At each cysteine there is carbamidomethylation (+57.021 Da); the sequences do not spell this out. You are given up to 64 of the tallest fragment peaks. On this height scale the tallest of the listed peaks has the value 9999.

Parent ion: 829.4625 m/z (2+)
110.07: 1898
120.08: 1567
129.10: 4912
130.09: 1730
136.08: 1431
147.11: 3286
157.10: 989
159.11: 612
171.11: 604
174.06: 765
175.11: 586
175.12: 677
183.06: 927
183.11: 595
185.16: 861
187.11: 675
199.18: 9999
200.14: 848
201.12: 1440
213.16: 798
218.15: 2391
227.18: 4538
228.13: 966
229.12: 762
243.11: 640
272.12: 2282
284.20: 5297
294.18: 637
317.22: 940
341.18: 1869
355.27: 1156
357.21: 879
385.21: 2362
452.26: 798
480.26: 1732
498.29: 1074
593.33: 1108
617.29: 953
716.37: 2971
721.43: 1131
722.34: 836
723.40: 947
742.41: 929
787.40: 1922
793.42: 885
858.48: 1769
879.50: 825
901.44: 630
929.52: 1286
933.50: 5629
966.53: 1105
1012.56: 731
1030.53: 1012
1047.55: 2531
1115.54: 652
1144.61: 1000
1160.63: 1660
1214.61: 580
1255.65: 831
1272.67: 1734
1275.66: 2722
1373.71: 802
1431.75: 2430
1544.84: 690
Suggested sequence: IIGVDINPDKFEVAK
ID confidence: 99%
Calculated mass: 1656.9087 Da | Mass error: +1.1 ppm | Bond coverage: 12 of 14 | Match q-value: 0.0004 | Residues the ladder does not order: P8-D9, F11-E12
Ions assigned:
120.08,immonium F
129.10,y1-H2O
130.09,y1-NH3
147.11,y1
157.10,int. GV
171.11,int. IG
199.18,a2
200.14,y2-H2O
201.12,y2-NH3
218.15,y2
227.18,b2
228.13,int. IN
229.12,int. DI
272.12,int. GVD
284.20,b3
317.22,y3
341.18,int. PDK
385.21,int. IGVD
498.29,b5
593.33,y5
617.29,int. PDKFE
716.37,int. PDKFEV
721.43,y6
933.50,y8
1047.55,y9
1160.63,y10
1275.66,y11
1431.75,y13
1544.84,y14

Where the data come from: The study's record names Spodoptera frugiperda and Trichoplusia ni. The sample: strain: Sf21; material: cells; extract: tryptic peptides, high pH reversed-phase prefractionated; method: MaxQuant Andromeda peak list, HCD FTMS. The protease here was trypsin. Fragment peaks have been charge-reduced to 1+ wherever their charge could be determined.